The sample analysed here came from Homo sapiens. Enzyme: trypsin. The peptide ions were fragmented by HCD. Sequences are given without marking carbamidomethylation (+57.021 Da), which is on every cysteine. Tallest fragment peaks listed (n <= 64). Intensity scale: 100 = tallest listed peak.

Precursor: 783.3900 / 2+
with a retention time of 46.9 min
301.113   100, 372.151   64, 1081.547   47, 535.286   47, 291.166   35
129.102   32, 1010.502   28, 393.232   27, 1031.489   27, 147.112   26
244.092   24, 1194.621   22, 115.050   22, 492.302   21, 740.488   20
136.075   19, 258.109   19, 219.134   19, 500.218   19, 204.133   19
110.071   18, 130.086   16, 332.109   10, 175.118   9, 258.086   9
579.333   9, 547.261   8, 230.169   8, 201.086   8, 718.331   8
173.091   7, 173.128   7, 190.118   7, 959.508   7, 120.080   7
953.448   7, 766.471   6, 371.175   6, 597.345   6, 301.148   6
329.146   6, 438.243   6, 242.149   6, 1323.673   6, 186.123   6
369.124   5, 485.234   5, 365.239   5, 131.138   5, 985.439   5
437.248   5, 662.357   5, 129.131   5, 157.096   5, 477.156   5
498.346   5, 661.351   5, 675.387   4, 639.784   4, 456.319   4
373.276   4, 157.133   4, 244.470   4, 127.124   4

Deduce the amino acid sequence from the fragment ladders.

Charge 2+ and m/z 783.3900 put the neutral mass of the precursor at 1564.765 Da.

y ions, from the C-terminus, starting at water plus a proton (19.018):
y1 147.112: +128.094 = K
y2 204.133: +57.021 = G
y3 291.166: +87.033 = S
y5 535.286: +244.120 = a gap that fits F + P, or L/I + M (order open)
y ion 1010.502: +475.216 = an open gap
y ion 1081.547: +71.045 = A
y ion 1194.621: +113.074 = L/I
Subtracting the last y ion from MH+: 371.15 = an open gap

b series, read from the N-terminus, beginning at a proton (1.007):
b ion 115.050: +114.043 = a mass that would fit N, or G + G
b ion 244.092: +129.042 = E
b ion 301.113: +57.021 = G
b ion 372.151: +71.038 = A
b ion 485.234: +113.083 = L/I
b ion 1031.489: +546.255 = an open gap

Result: {114.043}EGALA{475.216}{244.120}SGK, incomplete where a mass is shown. Mass does not tell L from I, so L stands for either.

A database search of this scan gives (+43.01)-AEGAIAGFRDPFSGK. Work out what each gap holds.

- (+43.01)-A: calculated 114.043, observed 114.043
- GFRD: calculated 475.218, observed 475.216
- PF: calculated 244.121, observed 244.120
Calculated mass 1564.763 Da; observed 1564.765 Da.

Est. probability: 99%
Peak assignments: b1 (115.05); immonium F (120.08); y1-H2O (129.10); y1-NH3 (130.09); y1 (147.11); y2-H2O (186.12); y2 (204.13); int. GAI (242.15); b2 (244.09); int. EGA (258.11); y3 (291.17); b3 (301.11); b4 (372.15); b5 (485.23); y5 (535.29); y9 (1010.50); b10 (1031.49); y10 (1081.55); y11 (1194.62)